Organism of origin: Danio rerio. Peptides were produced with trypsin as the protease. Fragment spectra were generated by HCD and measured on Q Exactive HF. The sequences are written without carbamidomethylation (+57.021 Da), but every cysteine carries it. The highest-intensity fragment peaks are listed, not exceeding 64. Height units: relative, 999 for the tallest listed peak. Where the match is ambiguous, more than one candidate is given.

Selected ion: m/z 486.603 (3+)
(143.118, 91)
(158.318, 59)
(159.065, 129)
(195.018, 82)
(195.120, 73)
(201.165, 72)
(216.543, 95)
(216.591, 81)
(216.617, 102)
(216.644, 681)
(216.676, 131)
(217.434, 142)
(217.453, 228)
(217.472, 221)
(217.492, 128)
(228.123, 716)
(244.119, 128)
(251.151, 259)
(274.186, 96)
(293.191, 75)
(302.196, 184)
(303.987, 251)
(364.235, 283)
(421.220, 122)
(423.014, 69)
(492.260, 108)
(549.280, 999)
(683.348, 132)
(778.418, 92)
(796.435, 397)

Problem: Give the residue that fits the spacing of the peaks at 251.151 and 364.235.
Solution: Difference 113.084, in line with leucine or isoleucine (L/I) (residue mass 113.084).

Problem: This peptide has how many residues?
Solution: Peptide length = 13 residues.

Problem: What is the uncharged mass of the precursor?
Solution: The neutral mass is 1456.787 Da, from (m/z − 1.00728) × 3.

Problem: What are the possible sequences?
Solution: LHLIFDGIGAM(ox)VR, secure

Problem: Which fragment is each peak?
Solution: 251.151 = b2+, 274.186 = y2+, 364.235 = b3+, 421.220 = y3+, 492.260 = y4+, 549.280 = y5+, 778.418 = b7-H2O+, 796.435 = b7+

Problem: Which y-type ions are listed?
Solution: y2, y3, y4 and y5.

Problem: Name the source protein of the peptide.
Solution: Glutamine amidotransferase-like class 1 domain-containing protein 3, mitochondrial (gatd3, F1QCN0), residues 242 to 254.